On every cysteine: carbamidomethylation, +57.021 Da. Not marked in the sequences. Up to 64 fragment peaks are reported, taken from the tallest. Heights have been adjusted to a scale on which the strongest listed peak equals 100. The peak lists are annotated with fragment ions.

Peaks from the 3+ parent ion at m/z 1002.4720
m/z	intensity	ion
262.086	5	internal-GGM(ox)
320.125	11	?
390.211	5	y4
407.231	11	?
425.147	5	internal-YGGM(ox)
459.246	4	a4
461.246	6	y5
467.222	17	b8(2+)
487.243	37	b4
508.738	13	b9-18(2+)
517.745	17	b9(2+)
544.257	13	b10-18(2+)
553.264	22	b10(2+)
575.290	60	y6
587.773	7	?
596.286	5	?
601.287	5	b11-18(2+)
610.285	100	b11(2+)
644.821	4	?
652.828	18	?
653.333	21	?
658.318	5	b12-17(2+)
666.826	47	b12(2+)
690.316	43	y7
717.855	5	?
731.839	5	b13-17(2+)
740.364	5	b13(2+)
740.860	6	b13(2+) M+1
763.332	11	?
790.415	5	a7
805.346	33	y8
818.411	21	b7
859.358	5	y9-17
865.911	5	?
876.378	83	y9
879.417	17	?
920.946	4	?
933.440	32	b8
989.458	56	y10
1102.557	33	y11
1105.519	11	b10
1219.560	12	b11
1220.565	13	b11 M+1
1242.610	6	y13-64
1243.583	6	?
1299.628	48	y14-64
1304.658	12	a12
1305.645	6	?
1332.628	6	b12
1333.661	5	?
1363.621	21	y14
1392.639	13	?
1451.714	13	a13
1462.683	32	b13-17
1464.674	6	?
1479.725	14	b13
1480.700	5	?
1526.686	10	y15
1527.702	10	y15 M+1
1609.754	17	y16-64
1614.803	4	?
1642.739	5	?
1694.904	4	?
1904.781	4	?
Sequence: GLCRPPHDTANLFYGGM(ox)LLADDNAGSAR
Estimated confidence: 99%
Formula: C127H197N39O42S2
Cleavages seen: 17 of 27
From protein: Flagellum targeting protein kharon1 (LMXM_36_5850, E9AU20)
Position in protein: 338-365
Taxon: Leishmania mexicana
Residues whose order the peaks leave open: G1-R4, P5-H7, G15-M17, G25-R28

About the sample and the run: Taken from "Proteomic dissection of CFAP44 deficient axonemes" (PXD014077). The sample was obtained from Leishmania mexicana MHOM/GT/2001/U1103. Recorded for this sample: strain: MHOM/GT/2001/U1103 Cas9 T7; material: flagellar skeletons (axonemes) of promastigotes; genotype: parental (Cas9 T7); extract: detergent- and salt-insoluble flagellar skeleton fraction. Cleaved with trypsin. MS2 spectra: HCD, acquired on Q Exactive.